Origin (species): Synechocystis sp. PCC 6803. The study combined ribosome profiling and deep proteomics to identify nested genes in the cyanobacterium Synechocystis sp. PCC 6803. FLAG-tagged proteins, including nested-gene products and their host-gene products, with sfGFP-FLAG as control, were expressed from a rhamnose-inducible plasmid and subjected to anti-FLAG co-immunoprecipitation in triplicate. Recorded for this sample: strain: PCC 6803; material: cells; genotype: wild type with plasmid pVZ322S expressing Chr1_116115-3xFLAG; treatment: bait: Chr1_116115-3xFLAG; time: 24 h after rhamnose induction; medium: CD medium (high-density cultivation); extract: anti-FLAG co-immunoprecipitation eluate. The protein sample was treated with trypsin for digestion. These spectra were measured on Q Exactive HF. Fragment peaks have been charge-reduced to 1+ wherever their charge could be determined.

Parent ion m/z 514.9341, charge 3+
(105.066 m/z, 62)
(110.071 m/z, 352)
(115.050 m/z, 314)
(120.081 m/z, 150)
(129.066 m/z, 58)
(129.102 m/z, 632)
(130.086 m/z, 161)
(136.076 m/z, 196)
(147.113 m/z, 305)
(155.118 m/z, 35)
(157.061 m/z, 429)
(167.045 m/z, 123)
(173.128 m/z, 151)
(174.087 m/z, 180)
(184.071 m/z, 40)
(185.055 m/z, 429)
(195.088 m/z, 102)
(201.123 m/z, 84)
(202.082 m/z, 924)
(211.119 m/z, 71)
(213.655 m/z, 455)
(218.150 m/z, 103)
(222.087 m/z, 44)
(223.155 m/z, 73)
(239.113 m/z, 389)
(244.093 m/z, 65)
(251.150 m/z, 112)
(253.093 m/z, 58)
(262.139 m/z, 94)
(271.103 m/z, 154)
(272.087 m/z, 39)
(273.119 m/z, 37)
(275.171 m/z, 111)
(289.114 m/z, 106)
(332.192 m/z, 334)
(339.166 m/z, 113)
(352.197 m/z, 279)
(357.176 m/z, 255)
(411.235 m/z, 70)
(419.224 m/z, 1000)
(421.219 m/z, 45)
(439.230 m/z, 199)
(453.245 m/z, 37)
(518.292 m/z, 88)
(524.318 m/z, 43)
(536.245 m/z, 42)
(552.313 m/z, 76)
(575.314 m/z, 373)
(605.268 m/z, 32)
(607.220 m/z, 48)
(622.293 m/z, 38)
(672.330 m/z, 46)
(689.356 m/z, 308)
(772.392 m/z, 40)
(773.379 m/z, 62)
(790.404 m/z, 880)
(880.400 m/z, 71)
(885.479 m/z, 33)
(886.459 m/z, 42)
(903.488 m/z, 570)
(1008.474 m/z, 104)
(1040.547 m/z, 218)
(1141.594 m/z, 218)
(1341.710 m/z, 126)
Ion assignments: 147.113 [y1 +K], 218.150 [y2 +A], 275.171 [y3 +G], 332.192 [y4 +G], 419.224 [y5 +S], 518.292 [y6 +V], 575.314 [y7 +G], 689.356 [y8 +N], 790.404 [y9 +T], 903.488 [y10 +I], 1040.547 [y11 +H], 1141.594 [y12 +T], 1341.710 [y14 +SI], 202.082 [b2 +SN], 289.114 [b3 +S], 129.102 [y1-H2O], 130.086 [y1-NH3], 201.123 [y2-NH3], 672.330 [y8-NH3], 772.392 [y9-H2O], 773.379 [y9-NH3], 885.479 [y10-H2O], 886.459 [y10-NH3], 184.071 [b2-H2O], 185.055 [b2-NH3], 271.103 [b3-H2O], 272.087 [b3-NH3], 622.293 [b6-H2O], 1008.474 [b10-NH3], 174.087 [a2], 115.050 [internal-GG], 129.066 [internal-GA], 211.119 [internal-TH-CO], 223.155 [internal-HI-CO], 239.113 [internal-TH], 251.150 [internal-HI], 273.119 [internal-TNG], 352.197 [internal-ITH], 439.230 [internal-SITH], 453.245 [internal-THIT], 110.071 [immonium H]
Ranking:
  SNSITHITNGVSGGAK - firm, 99%
Modified residues: none
Formula: C63H107N21O24
Theoretical neutral mass: 1541.7798 Da
Mass error: +0.4 ppm
Bonds covered: 14 of 15
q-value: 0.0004
Protein's organism: Synechocystis sp.
Neutral mass: 1541.780 Da